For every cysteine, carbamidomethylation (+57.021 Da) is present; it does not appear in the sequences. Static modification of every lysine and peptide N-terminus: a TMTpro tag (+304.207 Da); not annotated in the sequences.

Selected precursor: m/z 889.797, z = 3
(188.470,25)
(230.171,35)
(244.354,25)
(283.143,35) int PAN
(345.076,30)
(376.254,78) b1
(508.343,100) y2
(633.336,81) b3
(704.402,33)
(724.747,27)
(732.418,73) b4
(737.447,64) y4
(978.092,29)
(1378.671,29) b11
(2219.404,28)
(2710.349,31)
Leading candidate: APCVSESQSAGAGPANAATQGK
Confidence: 0.90
Molecular formula: C98[13C]14H185N29[15N]4O39S; Bond coverage: 6 of 21; Observed mass: 2666.369 Da; Residues the ladder does not order: P2-C3, S5-G11, A12-A18, T19-Q20, G21-K22

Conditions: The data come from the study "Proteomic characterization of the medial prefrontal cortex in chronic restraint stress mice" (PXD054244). The sample was obtained from Mus musculus. Sample details: material: medial prefrontal cortex. Enzyme: trypsin. The instrument used was Orbitrap Fusion Lumos.